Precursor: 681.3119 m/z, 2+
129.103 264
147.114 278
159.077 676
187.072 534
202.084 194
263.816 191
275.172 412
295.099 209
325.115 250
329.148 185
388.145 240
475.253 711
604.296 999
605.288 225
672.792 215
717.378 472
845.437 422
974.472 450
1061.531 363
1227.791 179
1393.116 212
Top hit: DANSEQIEAEQK 0.99
PTMs: none; Formula: C54H88N16O25; Calculated monoisotopic mass: 1360.6107 Da; Precursor mass error: -1.0 ppm; Matched intensity: 84%; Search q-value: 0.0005; Protein's organism: Aspergillus oryzae; Measured neutral mass: 1360.609 Da; Cleavage: one end was not made by the enzyme
Interpreted peaks:
129.103 y1-18
147.114 y1
159.077 a2
187.072 b2
202.084 int. NS
275.172 y2
329.148 int. AEQ
388.145 b4
475.253 y4
604.296 y5
672.792 precursor-17^2+
717.378 y6
845.437 y7
974.472 y8
1061.531 y9

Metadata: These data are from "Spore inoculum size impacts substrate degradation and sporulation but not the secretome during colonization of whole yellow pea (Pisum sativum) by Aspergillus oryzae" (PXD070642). The study's record names Lathyrus oleraceus and Aspergillus oryzae RIB40. Proteolysis: trypsin. Spectrometer: Orbitrap Exploris 480.